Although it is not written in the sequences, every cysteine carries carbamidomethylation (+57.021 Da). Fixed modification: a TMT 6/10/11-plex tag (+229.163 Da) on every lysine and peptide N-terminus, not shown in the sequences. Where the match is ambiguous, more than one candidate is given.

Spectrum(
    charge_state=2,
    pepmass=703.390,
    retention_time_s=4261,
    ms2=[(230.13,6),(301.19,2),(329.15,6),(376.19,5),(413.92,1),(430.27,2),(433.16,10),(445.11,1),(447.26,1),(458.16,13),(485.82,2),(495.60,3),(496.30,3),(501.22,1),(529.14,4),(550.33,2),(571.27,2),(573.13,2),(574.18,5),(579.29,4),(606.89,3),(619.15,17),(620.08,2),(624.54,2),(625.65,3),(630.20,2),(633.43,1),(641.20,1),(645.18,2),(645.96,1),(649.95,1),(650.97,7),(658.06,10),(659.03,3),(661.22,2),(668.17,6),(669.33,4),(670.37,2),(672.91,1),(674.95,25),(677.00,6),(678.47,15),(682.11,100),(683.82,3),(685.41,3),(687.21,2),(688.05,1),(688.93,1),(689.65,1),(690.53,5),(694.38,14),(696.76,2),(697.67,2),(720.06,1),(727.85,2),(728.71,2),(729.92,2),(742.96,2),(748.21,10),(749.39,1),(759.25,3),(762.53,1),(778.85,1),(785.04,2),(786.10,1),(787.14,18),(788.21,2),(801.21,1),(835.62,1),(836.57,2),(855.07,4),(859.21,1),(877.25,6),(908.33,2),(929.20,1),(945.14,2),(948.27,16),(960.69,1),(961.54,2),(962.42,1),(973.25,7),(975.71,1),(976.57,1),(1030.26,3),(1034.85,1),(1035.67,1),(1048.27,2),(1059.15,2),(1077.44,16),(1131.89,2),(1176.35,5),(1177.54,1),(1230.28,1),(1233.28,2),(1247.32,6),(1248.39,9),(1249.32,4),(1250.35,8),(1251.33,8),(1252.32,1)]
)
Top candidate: VEAEEWGK
Confidence in the match: 0.99
PTMs: only the fixed ones
Molecular formula: C58[13C]8H102N12[15N]2O19
Calculated mass: 1404.7655 Da
Explained intensity: 34%
Backbone bonds with an ion: 7 of 7
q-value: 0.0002
Protein match: Dynamin-1-like protein (Dnm1l, Q8K1M6)
Species: Mus musculus
Residues the ladder does not order: none
What each peak is: b5 = 787.14, y3 = 619.15, y6 = 948.27, y7 = 1077.44, precursor-H2O^2 = 694.38, b2 = 458.16, y4 = 748.21, b4 = 658.06, y2 = 433.16, b6 = 973.25, y5 = 877.25, b1 = 329.15, y1 = 376.19, b3 = 529.14, b7 = 1030.26, b4 13C = 659.03, a5 = 759.25, a1 = 301.19, b5 13C = 788.21, y3 13C = 620.08, y4 13C = 749.39

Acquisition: Source species: Mus musculus. enzyme=trypsin. Peptides were fragmented with CID. Fragment tolerance: 0.5 m/z.